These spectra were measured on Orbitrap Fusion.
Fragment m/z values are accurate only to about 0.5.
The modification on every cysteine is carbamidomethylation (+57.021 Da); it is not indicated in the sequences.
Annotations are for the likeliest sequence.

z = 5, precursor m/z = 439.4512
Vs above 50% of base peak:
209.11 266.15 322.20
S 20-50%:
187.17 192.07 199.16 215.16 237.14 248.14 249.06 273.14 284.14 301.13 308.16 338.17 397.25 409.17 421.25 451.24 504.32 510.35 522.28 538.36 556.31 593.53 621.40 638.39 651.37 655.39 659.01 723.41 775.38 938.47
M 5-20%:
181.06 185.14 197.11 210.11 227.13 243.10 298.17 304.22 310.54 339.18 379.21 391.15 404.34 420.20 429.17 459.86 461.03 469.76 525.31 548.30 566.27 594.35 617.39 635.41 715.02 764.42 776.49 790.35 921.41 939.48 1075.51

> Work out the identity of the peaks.
199.16	a2+
227.13	b2+
284.14	y2+
298.17	b3+
397.25	y3+
469.76	y7++
510.35	y4+
538.36	y8++
617.39	b6-H2O+
621.40	y5-NH3+
635.41	b6+
638.39	y5+
659.01	y10++
723.41	y11++
775.38	y6+
776.49	y6+ isotope
921.41	y7-NH3+
938.47	y7+
939.48	y7+ isotope
1075.51	y8+

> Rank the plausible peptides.
LLAHVTLELQHYHQLLEK[Label:13C(6)15N(2)]
Probability correct: 99%

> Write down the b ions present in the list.
b2, b3 and b6.

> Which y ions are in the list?
y2, y3, y4, y5, y6, y7, y8, y10 and y11.